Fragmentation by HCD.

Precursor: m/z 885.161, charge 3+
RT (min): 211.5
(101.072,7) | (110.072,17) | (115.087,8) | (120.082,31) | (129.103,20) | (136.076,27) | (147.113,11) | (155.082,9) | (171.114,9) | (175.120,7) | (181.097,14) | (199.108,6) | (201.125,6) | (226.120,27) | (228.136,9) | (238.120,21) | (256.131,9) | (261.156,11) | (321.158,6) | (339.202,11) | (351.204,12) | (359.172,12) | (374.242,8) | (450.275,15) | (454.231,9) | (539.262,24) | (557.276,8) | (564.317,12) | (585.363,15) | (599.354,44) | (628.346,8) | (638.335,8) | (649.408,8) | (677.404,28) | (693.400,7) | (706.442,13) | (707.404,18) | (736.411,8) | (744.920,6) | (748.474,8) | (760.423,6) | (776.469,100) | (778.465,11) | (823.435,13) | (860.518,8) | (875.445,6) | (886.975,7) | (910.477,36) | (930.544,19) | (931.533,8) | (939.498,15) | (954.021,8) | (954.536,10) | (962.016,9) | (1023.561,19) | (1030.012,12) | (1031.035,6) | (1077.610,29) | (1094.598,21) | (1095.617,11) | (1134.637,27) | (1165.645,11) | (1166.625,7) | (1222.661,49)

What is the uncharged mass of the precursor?
2652.461 Da = 3 × (m/z − 1.00728).

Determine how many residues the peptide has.
Its length is 27 residues.

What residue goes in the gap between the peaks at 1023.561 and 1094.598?
Observed difference: 71.037. Matching residue: alanine (A). Residue mass: 71.037.

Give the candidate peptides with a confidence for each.
PPGVVNIVPGFGPTVGAAISSHPQINK (confidence 0.99)

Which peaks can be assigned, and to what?
y1 (147.113); y2 (261.156); y3 (374.242); y5 (599.354); y6 (736.411); y7 (823.435); y8 (910.477); y9 (1023.561); y10 (1094.598); y11 (1165.645); y12 (1222.661); y15^2+ (760.423); y19^2+ (939.498); b4 (351.204); b5 (450.275); b6 (564.317); b7 (677.404); b8 (776.469); b10 (930.544); b11 (1077.610); b12 (1134.637); y1-H2O (129.103); a7 (649.408); a8 (748.474); internal-PG (155.082); internal-PT-CO (171.114); internal-PT-H2O (181.097); internal-PT (199.108); internal-TV (201.125); internal-PQ (226.120); internal-NI (228.136); internal-GPT-H2O (238.120); internal-GPT (256.131); internal-PQI (339.202); internal-PGFG (359.172); internal-PGFGPT (557.276); Q immonium (101.072); H immonium (110.072); F immonium (120.082)